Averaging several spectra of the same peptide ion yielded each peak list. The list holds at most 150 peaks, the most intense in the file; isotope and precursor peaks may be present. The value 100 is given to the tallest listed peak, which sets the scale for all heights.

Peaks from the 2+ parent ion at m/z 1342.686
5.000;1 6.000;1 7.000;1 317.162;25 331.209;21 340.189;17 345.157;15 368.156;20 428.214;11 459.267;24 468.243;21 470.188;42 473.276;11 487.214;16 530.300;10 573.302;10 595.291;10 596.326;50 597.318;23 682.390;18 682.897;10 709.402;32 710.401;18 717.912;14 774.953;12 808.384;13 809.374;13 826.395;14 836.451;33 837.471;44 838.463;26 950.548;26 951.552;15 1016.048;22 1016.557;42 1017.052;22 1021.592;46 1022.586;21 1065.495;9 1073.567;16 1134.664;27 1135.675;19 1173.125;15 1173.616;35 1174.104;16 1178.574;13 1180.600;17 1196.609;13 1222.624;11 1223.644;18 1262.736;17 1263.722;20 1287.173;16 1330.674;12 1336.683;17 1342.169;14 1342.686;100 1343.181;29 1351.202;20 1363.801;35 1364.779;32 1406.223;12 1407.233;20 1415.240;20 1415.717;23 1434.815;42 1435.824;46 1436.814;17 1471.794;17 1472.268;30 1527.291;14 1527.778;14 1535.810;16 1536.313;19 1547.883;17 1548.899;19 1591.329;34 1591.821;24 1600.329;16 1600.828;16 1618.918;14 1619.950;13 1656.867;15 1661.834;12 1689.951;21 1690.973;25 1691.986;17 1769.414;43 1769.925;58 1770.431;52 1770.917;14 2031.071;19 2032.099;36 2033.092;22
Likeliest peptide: Q[-17.0265]QVAEN[+0.9840]PEDAALATQLALQLHQVGR
P(correct): 0.99
Mods: cyclisation to pyroglutamate on Q1 and deamidation on N6 | Elemental formula: C115H186N34O40 | Calculated mass: 2683.3566 Da | Cleavages seen: 18 of 24 | Organism: Escherichia coli
Annotated peaks: y3 = 331.209, internal QVAE = 428.214, y4 = 459.267, y5 = 596.326, y12^2 = 682.390, y12^2+i = 682.897, y6 = 709.402, y6+i = 710.401, y13^2 = 717.912, y7 = 837.471, y7+i = 838.463, y8 = 950.548, y8+i = 951.552, y19^2 = 1016.048, y19^2+i = 1016.557, y19^2+2i = 1017.052, y9 = 1021.592, y9+i = 1022.586, y20^2 = 1073.567, y10 = 1134.664, y10+i = 1135.675, y22^2 = 1173.616, y22^2+i = 1174.104, y11 = 1262.736, y11+i = 1263.722, y24^2 = 1287.173, p^2 = 1342.686, p^2+i = 1343.181, y12 = 1363.801, y13 = 1434.815, y13+i = 1435.824, y13+2i = 1436.814, y14 = 1547.883, y14+i = 1548.899, y15 = 1618.918, y16 = 1689.951, y16+i = 1690.973, y16+2i = 1691.986, y19 = 2031.071, y19+i = 2032.099, y19+2i = 2033.092

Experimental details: The sample was sourced from Escherichia coli. The technique used to fragment the peptides was HCD.